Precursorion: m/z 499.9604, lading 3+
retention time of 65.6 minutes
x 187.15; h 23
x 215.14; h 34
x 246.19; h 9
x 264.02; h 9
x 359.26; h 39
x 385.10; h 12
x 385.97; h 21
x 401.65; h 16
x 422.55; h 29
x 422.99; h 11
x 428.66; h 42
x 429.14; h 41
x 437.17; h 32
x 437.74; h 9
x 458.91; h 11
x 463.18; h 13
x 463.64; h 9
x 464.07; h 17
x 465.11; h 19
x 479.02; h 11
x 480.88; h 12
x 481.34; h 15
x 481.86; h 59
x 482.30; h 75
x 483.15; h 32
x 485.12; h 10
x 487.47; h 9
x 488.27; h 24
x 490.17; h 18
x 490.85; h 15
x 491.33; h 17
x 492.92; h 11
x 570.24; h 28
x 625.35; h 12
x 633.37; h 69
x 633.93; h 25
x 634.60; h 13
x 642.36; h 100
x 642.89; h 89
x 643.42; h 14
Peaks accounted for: y2 at 246.19, y3 at 359.26, y7 2+ at 401.65, y8 2+ at 437.17, y12 2+ at 642.36, b2 at 215.14, b6 at 625.35, b11 2+ at 570.24, a2 at 187.15
Suggested sequence: TLPISLATDNLLAR
P(correct): 0.90
Modifications: none
Formula: C66H116N18O21
Theoretical neutral mass: 1496.8562 Da
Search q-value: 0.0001
Observed mass: 1496.859 Da
Order taken from the database: T1-L2, P3-L6, T8-L11, A13-R14

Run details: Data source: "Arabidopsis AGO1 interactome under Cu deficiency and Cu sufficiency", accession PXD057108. The sample originates from Arabidopsis thaliana. Proteins were proteolysed with trypsin. Spectra from Orbitrap Fusion, fragmentation method CID. Expect fragment mass errors of up to 0.5 m/z.